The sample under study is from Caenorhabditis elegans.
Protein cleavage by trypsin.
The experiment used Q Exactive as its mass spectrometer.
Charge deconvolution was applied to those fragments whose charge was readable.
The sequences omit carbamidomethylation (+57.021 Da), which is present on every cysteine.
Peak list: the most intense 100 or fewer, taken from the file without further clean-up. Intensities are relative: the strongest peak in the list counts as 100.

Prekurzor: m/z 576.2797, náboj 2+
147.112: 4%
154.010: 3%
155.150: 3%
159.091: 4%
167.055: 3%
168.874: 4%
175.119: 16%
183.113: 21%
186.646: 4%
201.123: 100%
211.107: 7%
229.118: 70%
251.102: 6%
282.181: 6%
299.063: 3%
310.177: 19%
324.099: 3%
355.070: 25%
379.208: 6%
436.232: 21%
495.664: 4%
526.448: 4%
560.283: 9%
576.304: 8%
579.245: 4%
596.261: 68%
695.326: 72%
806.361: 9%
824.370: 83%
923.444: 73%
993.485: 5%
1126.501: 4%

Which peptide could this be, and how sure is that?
{"EVVEVCGGFR": 0.99}

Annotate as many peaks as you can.
175.119 y1, 201.123 a2, 211.107 b2-H2O, 229.118 b2, 310.177 b3-H2O, 379.208 y3, 436.232 y4, 596.261 y5, 695.326 y6, 806.361 y7-H2O, 824.370 y7, 923.444 y8

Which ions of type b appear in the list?
b2.

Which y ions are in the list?
y1, y3, y4, y5, y6, y7 and y8.

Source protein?
DUF1080 domain-containing protein (pqn-52, G4SL51), residues 129 to 138.